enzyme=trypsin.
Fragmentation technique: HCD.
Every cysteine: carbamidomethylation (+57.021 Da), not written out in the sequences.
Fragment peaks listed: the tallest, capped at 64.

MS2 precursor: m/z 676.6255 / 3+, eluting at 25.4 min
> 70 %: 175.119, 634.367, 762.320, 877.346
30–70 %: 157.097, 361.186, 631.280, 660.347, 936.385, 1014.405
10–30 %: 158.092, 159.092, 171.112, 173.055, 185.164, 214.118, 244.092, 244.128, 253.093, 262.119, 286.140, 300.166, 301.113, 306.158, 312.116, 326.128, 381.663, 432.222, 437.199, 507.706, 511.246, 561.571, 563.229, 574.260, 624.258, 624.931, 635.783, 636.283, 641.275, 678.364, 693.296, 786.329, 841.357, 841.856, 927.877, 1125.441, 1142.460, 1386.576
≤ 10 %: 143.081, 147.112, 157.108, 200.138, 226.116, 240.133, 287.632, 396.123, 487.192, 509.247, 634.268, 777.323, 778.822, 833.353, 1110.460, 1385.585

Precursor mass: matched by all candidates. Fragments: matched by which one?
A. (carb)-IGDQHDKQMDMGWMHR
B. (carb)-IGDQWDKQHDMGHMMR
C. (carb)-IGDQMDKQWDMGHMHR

B

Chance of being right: 99%
Ion assignments: 157.097 -> b1, 157.108 -> y1-H2O, 158.092 -> y1-NH3, 159.092 -> Imm-W, 173.055 -> internal-GD, 175.119 -> y1, 214.118 -> b2, 244.092 -> internal-DQ, 244.128 -> internal-DK, 253.093 -> internal-HD, 287.632 -> y4++, 301.113 -> internal-GDQ, 306.158 -> y2, 326.128 -> internal-MGH, 381.663 -> y6++, 437.199 -> y3, 487.192 -> internal-GDQW, 507.706 -> y8++, 509.247 -> internal-DKQH, 574.260 -> y4, 631.280 -> y5, 635.783 -> y10++, 636.283 -> y10++ 13C, 693.296 -> y11++, 762.320 -> y6, 777.323 -> y12-H2O++, 786.329 -> y12++, 841.357 -> y13-H2O++, 841.856 -> y13-NH3++, 877.346 -> y7, 927.877 -> y15-NH3++, 936.385 -> y15++, 1014.405 -> y8, 1125.441 -> y9-NH3, 1142.460 -> y9, 1385.585 -> y11